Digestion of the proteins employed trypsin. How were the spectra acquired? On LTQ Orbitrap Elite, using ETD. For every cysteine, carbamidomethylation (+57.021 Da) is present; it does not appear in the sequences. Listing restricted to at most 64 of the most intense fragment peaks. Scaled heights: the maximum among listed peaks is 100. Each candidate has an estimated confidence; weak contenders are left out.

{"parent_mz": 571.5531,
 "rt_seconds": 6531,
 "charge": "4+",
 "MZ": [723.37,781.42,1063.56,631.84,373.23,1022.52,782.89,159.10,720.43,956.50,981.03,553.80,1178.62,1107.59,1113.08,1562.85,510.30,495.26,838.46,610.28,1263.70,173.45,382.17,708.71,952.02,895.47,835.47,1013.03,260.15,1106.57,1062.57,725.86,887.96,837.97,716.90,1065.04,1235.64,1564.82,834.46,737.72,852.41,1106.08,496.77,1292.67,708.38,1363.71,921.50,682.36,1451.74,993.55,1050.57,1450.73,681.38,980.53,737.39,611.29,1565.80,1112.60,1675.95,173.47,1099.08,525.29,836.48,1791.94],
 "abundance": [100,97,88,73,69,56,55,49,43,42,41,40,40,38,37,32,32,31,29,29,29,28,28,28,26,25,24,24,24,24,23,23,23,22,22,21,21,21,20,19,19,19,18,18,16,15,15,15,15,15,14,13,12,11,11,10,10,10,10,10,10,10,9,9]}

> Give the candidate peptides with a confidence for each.
GSYGLDLEAVRGGASNLPHLTR
Confidence: high, 99%
Alternatives: none found

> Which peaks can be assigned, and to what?
159.10 = z1 | 260.15 = z2 | 373.23 = z3 | 382.17 = c4 | 495.26 = c5 | 496.77 = z9++ | 510.30 = z4 | 525.29 = z10++ | 553.80 = z11++ | 610.28 = c6 | 631.84 = z12++ | 681.38 = z13++ | 682.36 = c14++ | 708.38 = z20+++ | 708.71 = z20+++ 13C | 716.90 = z14++ | 720.43 = z6 | 723.37 = c7 | 725.86 = c15++ | 737.39 = z21+++ | 781.42 = z15++ | 782.89 = c16++ | 834.46 = z7 | 837.97 = z16++ | 838.46 = z16++ 13C | 852.41 = c8 | 887.96 = c18++ | 895.47 = z17++ | 921.50 = z8 | 952.02 = z18++ | 956.50 = c19++ | 980.53 = z19++ | 993.55 = z9+H | 1013.03 = c20++ | 1022.52 = c10 | 1050.57 = z10+H | 1063.56 = c21++ | 1107.59 = z11+H | 1178.62 = c11 | 1235.64 = c12 | 1292.67 = c13 | 1363.71 = c14 | 1450.73 = c15 | 1451.74 = c15 13C | 1562.85 = z15+H

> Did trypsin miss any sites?
No cut occurred after R11, so the count is 1.

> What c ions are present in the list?
c4, c5, c6, c7, c8, c10, c11, c12, c13, c14, c15, c16, c18, c19, c20 and c21.